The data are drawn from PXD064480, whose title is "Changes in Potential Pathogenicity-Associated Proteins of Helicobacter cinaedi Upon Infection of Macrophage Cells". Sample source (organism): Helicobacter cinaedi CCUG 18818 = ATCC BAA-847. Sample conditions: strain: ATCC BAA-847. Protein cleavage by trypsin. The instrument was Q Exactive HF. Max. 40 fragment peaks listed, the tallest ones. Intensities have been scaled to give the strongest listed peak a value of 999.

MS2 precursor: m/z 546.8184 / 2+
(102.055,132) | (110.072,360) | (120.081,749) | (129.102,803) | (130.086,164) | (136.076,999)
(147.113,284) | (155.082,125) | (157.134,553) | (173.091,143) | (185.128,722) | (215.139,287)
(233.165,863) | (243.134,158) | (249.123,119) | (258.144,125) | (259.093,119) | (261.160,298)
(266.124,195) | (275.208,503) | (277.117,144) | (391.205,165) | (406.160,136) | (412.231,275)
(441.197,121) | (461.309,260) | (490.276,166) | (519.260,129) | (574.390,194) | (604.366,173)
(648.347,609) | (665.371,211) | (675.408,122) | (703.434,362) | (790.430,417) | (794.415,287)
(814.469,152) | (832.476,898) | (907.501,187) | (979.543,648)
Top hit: IFEEISVKK
P(correct): 0.99
Modified residues: none | Molecular formula: C51H85N11O15 | Mass error: -0.4 ppm | Intensity explained: 56% | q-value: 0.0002 | Protein's organism: Helicobacter cinaedi | Measured neutral mass: 1091.622 Da | Order not fixed by the main ion series: S6-V7
What each peak is:
immonium E	102.055
immonium F	120.081
y(1)-H2O	129.102
y(1)-NH3	130.086
y(1)	147.113
internal EI-CO	215.139
a(2)	233.165
internal EI	243.134
internal FE-CO	249.123
internal EE	259.093
b(2)	261.160
y(2)	275.208
internal FE	277.117
internal FEE	406.160
y(4)	461.309
y(8) 2+	490.276
y(5)	574.390
y(6)	703.434
y(7)-H2O	814.469
y(7)	832.476
y(8)	979.543